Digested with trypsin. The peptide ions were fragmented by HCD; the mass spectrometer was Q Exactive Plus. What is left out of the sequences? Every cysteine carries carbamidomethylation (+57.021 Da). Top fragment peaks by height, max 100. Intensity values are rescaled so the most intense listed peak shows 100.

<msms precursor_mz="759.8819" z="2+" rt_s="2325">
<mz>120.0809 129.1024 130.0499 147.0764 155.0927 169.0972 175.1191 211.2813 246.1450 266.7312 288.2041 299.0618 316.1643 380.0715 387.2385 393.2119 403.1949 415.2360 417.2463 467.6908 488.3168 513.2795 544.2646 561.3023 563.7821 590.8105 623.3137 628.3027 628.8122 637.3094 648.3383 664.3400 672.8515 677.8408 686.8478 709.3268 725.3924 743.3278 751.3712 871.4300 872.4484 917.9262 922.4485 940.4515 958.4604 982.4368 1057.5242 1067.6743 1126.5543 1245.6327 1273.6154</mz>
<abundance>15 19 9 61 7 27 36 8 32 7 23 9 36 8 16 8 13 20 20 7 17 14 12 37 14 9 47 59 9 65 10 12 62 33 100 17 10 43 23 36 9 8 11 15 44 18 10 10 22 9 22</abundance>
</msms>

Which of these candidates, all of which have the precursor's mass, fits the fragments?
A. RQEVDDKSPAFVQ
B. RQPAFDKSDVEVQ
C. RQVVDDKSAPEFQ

Option A: RQEVDDKSPAFVQ. Count of matched b and y ions: 15 for A, 5 for B and 2 for C.

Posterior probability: 99%
Fragment matches: b12²⁺ = 686.8478; b11²⁺ = 637.3094; y1 = 147.0764; b5 = 628.3027; b8 = 958.4604; b6 = 743.3278; y5 = 561.3023; internal PAF = 316.1643; b7 = 871.4300; b12-H2O²⁺ = 677.8408; y2 = 246.1450; internal PA = 169.0972; p-NH3²⁺ = 751.3712; b10 = 1126.5543; b11 = 1273.6154; internal PAFV = 415.2360; b8-H2O = 940.4515; imm F = 120.0809; b4 = 513.2795; b10²⁺ = 563.7821; internal SPAF = 403.1949; y10-H2O²⁺ = 544.2646; y6 = 648.3383; y1-NH3 = 130.0499; y3 = 393.2119